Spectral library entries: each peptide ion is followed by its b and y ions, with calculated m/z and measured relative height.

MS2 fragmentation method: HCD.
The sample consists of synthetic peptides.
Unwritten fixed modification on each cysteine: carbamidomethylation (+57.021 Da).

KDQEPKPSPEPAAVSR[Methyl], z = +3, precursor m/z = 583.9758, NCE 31
189.135	30	y1
244.129	70	b2
276.167	20	y2
307.685	430	y6(2+)
372.188	30	b3
375.235	40	y3
412.219	50	b7(2+)
420.732	200	y8(2+)
446.272	130	y4
455.735	70	b8(2+)
464.248	20	y9(2+)
501.230	150	b4
504.261	30	b9(2+)
512.775	130	y10(2+)
517.309	150	y5
568.783	190	b10(2+)
576.822	30	y11(2+)
598.283	30	b5
614.362	999	y6
617.309	20	b11(2+)
625.349	180	y12(2+)
652.828	20	b12(2+)
688.346	20	b13(2+)
689.870	20	y13(2+)
726.378	140	b6
743.405	80	y7
753.899	80	y14(2+)
811.413	270	y15(2+)
823.431	20	b7
840.457	270	y8
910.463	110	b8
927.489	70	y9
1024.542	220	y10
1136.558	100	b10
1249.690	10	y12

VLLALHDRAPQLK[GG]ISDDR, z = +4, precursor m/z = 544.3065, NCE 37
175.119	420	y1
213.160	390	b2
290.146	999	y2
326.244	60	b3
397.281	40	b4
405.173	90	y3
424.217	20	y6(2+)
492.205	490	y4
543.825	20	b10(2+)
555.620	270	y13(3+)
593.315	130	y9(2+)
605.289	579	y5
607.854	70	b11(2+)
616.994	130	y15(3+)
654.689	170	y16(3+)
692.383	30	y17(3+)
706.884	190	y11(2+)
764.397	390	y12(2+)
832.927	549	y13(2+)
847.427	230	y6
889.469	270	y14(2+)
924.987	260	y15(2+)
960.511	110	y7
1185.622	50	y9
1683.006	20	b14

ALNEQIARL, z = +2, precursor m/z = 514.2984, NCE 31
132.102	50	y1
185.128	230	b2
288.203	110	y2
299.171	90	b3
359.240	290	y3
365.216	20	y6(2+)
422.238	10	y7(2+)
428.214	40	b4
472.324	360	y4
556.273	30	b5
600.383	390	y5
729.425	340	y6
843.468	999	y7
956.552	20	y8

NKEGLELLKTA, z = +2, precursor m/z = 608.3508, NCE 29
191.103	621	y2
243.145	500	b2
319.198	599	y3
372.188	577	b3
432.282	166	y4
513.303	78	b9(2+)
542.293	233	b5
545.366	100	y5
551.329	355	y10(2+)
563.827	633	b10(2+)
671.336	166	b6
674.408	178	y6
784.420	366	b7
844.514	500	y8
897.504	999	b8
973.556	744	y9
1025.599	344	b9